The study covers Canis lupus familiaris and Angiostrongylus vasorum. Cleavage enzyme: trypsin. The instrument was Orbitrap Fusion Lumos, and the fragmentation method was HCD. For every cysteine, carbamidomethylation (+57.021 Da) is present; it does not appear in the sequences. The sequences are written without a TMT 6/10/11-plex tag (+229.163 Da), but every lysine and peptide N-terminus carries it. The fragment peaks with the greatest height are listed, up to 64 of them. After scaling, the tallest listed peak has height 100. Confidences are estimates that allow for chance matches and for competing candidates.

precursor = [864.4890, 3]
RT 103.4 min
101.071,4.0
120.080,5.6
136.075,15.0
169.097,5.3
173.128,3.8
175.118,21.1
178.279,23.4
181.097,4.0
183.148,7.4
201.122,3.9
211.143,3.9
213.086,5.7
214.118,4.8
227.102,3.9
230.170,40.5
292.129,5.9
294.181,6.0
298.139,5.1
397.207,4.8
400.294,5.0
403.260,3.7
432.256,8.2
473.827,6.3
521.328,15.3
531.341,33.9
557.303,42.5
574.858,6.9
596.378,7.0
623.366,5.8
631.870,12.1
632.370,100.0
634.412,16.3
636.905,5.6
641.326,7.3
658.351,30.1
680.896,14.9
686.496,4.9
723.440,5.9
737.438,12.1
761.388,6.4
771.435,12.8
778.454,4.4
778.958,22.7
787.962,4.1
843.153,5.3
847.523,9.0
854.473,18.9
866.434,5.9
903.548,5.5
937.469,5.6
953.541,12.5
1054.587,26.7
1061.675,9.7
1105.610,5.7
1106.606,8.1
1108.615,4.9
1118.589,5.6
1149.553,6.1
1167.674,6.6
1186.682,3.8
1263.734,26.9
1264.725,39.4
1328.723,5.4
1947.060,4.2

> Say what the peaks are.
632.370 = b7++ | 230.170 = whole tag | 1264.725 = y12-CH4SO+ | 531.341 = b5++ | 658.351 = y6+ | 1263.734 = b7+ | 1054.587 = y10-CH4SO+ | 778.958 = b10-H2O++ | 175.118 = y1+ | 854.473 = y8-CH4SO+ | 680.896 = b8++ | 771.435 = y7+ | 953.541 = y9-CH4SO+ | 737.438 = b9++ | 1061.675 = b5+ | 432.256 = y4+ | 183.148 = internal PI-CO | 641.326 = y6-NH3+ | 574.858 = b6++ | 1167.674 = y11-CH4SO+ | 473.827 = b4++ | 623.366 = b7-H2O++ | 213.086 = internal DP | 1118.589 = y10+ | 120.080 = imm. F | 1328.723 = y12+ | 843.153 = precursor-CH4SO+++ | 298.139 = internal PEA | 400.294 = b3++ | 686.496 = b2+ | 397.207 = internal PEAV | 787.962 = b10++ | 227.102 = internal PE | 211.143 = internal PI | 201.122 = internal TV | 173.128 = internal TV-CO

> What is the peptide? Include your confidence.
VKLFDSDPITVM(ox)IPEAVSR
ID confidence: 99%

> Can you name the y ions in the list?
y1, y4, y6, y7, y10 and y12.

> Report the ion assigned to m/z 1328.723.
What appears at m/z 1328.723 is y12+, namely the last 12 residues (PITVMIPEAVSR), charge 1+.

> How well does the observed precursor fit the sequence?
Against the calculated m/z of 864.4888, the error is +0.2 ppm.